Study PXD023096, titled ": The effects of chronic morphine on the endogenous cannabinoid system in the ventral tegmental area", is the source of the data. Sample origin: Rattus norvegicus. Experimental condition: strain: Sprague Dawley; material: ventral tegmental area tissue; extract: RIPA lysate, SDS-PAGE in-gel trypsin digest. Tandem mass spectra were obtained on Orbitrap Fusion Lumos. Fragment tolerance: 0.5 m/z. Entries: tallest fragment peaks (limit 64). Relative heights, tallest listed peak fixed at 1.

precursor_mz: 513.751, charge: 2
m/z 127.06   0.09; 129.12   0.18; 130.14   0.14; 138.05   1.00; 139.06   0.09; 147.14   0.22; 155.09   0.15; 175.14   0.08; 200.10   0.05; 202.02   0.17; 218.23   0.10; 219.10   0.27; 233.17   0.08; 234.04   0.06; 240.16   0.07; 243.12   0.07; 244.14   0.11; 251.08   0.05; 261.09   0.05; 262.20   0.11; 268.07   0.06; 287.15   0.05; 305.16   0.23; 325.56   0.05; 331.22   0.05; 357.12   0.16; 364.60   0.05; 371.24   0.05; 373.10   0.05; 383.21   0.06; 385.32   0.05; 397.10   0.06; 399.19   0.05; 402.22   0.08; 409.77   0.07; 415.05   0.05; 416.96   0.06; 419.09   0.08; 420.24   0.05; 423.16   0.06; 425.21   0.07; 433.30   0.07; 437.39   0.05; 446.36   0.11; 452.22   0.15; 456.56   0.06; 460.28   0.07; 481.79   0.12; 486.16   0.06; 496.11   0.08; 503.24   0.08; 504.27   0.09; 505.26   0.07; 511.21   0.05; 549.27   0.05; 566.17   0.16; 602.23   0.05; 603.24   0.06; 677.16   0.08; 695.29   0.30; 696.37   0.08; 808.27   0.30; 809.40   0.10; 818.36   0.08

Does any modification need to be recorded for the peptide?
Yep: oxidation on M2.

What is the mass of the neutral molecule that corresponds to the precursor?
By the relation M = (m/z − 1.00728) × 2, M is 1025.487 Da.

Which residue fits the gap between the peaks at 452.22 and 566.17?
The step is 113.95; asparagine (N) has residue mass 114.04 and matches it.

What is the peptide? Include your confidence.
AM(ox)IENFSAK (confidence 0.99)

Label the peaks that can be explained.
808.27 [y7], 695.29 [y6], 219.10 [b2], 305.16 [y3], 147.14 [y1], 129.12 [y1-18], 202.02 [b2-17], 566.17 [y5], 452.22 [y4], 218.23 [y2], 696.37 [y6 M+1], 200.10 [y2-18], 549.27 [y5-17], 287.15 [y3-18]

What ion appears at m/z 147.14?
At m/z 147.14: y1, corresponding to the last residue (K), charge 1+.

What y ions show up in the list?
y1, y2, y3, y4, y5, y6 and y7.

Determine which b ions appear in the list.
b2.

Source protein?
N-alpha-acetyltransferase 11 (Naa11, Q4V8K3), residues 97 to 105.